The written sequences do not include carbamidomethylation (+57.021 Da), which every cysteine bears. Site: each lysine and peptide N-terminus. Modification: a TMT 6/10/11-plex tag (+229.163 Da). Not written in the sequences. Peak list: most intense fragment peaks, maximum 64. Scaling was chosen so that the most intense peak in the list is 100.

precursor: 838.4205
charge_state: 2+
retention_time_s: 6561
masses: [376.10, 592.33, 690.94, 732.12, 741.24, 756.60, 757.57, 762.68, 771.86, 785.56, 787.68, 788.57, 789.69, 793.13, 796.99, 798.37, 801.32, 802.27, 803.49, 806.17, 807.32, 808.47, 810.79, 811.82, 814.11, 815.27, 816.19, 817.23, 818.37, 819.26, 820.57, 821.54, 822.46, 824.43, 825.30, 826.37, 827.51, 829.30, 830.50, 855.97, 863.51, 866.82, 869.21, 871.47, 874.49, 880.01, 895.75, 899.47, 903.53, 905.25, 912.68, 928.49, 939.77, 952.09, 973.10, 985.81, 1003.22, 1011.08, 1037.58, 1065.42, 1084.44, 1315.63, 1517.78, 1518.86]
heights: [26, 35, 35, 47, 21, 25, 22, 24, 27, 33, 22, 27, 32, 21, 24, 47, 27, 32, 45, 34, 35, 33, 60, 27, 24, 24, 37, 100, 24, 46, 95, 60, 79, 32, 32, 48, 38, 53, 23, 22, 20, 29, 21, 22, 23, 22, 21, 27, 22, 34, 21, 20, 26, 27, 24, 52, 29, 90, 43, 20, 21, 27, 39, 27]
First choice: MCAVFGGIYCLR - near certain
Mods: only the fixed ones
Monoisotopic mass: 1674.8247 Da
Precursor error: +1.0 ppm
Share of listed intensity explained: 16%
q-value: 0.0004
Measured neutral mass: 1674.826 Da
Identified fragments: 985.81 = y8, 1084.44 = y9, 1315.63 = y11, 592.33 = b3, 1065.42 = b8, 820.57 = b5-H2O, 829.30 = prec-H2O(2+), 821.54 = b5-H2O iso1

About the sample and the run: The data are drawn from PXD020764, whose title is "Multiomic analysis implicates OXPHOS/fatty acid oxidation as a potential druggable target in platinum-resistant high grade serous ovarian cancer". Origin (species): Homo sapiens. Cell lysates digested, acetyl-lysine peptides enriched with an antibody, TMT-10plex labelled with a pooled bridge channel, analysed by LC-MS/MS on an Orbitrap Fusion. Sample conditions: material: cells; health: high grade serous ovarian cancer; extract: acetyl-lysine peptide enrichment (acetylome); multiplexed conditions: cell line pairs (platinum-sensitive and resistant), carboplatin 8 h, 24 h or vehicle, plus bridge channel. Digestion of the proteins employed trypsin. Spectra were acquired by CID fragmentation; the instrument was Orbitrap Fusion. MS2 resolution: low (0.5 m/z tolerance).